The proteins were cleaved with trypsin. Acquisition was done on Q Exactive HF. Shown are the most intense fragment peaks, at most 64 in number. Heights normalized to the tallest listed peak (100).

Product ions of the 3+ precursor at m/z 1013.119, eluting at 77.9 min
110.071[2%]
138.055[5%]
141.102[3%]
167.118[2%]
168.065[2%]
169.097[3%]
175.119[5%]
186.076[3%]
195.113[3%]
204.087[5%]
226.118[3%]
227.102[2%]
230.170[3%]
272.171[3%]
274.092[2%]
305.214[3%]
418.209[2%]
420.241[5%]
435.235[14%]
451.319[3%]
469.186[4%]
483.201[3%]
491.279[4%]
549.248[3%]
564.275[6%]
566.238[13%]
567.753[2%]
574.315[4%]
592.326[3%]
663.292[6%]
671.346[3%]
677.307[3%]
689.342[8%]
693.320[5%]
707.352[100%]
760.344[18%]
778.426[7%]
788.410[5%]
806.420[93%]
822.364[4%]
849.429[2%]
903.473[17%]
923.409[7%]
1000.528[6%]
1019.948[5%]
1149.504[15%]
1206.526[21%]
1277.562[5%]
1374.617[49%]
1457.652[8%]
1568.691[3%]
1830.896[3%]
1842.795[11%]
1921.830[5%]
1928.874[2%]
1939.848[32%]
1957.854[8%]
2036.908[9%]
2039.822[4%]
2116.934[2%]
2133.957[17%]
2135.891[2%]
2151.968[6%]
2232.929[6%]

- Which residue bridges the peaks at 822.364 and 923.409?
  The gap comes to 101.045. The residue that fits is threonine (T), residue mass 101.048.

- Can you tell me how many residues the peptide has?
  The peptide has 24 residues.

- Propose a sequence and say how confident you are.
  [TMTpro]-DATDVPPPPC[Carbamidomethyl]QT[Phospho]PAGPETEEEPYR
Match confidence: almost certain, 99%

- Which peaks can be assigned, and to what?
  int(PA-CO)	141.102
int(PP-CO)	167.118
int(PA)	169.097
y1	175.119
int(PP)	195.113
int(PAG)	226.118
int(PE)	227.102
whole tag	305.214
y3-NH3	418.209
b1	420.241
y3	435.235
int(PPC[Carbamidomethyl]Q)	483.201
b2	491.279
int(PPPPC[Carbamidomethyl])	549.248
y4	564.275
b3-H2O	574.315
b3	592.326
int(PPPPC[Carbamidomethyl]Q)	677.307
b4-H2O	689.342
y5	693.320
b4	707.352
a5	778.426
b5-H2O	788.410
b5	806.420
y6	822.364
b6	903.473
y7	923.409
b7	1000.528
y9	1149.504
y10	1206.526
y11	1277.562
y12	1374.617
y13-H3PO4	1457.652
y16-H3PO4	1842.795
y17-H3PO4	1939.848
y18-H3PO4	2036.908
y19-H3PO4	2133.957